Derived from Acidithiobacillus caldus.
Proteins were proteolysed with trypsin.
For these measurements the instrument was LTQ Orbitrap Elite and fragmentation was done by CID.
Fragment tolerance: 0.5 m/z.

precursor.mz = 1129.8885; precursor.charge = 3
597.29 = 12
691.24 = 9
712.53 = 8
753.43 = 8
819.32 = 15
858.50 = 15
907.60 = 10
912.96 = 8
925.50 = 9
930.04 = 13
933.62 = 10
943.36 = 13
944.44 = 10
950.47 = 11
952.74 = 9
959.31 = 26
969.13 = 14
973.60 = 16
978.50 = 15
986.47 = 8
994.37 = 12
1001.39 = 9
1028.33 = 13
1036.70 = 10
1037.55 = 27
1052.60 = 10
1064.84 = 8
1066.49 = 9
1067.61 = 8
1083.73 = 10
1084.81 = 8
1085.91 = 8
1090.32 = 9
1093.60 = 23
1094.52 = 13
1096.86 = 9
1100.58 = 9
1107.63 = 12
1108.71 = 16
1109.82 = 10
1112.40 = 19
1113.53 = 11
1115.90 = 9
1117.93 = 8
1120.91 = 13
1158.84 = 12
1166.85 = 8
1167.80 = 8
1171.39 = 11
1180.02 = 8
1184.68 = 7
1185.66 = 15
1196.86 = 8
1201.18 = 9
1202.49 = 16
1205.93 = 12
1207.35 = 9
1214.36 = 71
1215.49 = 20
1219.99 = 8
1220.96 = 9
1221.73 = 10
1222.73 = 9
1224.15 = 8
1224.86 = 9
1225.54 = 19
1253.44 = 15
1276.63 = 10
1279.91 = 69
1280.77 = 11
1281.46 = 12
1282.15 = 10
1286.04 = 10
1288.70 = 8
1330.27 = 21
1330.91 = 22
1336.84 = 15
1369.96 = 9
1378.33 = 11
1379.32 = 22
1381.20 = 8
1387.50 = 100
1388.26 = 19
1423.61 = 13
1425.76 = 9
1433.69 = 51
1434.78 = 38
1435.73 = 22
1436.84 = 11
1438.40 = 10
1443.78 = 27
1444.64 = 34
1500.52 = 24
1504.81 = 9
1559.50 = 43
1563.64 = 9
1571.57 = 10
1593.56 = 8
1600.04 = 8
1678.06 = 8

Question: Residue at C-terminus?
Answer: R, arginine.

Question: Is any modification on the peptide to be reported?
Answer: Negative.

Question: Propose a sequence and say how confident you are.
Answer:
1. TTGELLNTMGLAIQMHATAPDLASMQFGSQPR (high, 99%)

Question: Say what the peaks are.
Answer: b_7-NH3 712.53, y_7 819.32, y_17++ 907.60, y_8 950.47, y_9 1037.55, y_20++ 1093.60, b_12-H2O 1184.68, y_22++ or b_12-NH3 1185.66, y_23++ 1214.36, b_24++ 1219.99, y_11 1221.73, y_11 13C 1222.73, y_24++ 1279.91, y_25++ 1330.27, y_26++ 1387.50, b_14-H2O 1425.76, y_13 1433.69, y_13 13C 1434.78, b_14 or y_27++ 1443.78, y_28++ 1500.52, y_14 1504.81, y_30++ 1593.56

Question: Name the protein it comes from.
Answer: Pyridine nucleotide-disulfide oxidoreductase (BAE30_14305, A0A1E7YSF5), residues 401 to 432 (not unique: other genes encoding it, 1).

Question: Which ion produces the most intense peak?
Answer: m/z: 1387.50 | Ion: y_26++ | Description: the last 26 residues (NTMGLAIQMHATAPDLASMQFGSQPR), charge 2+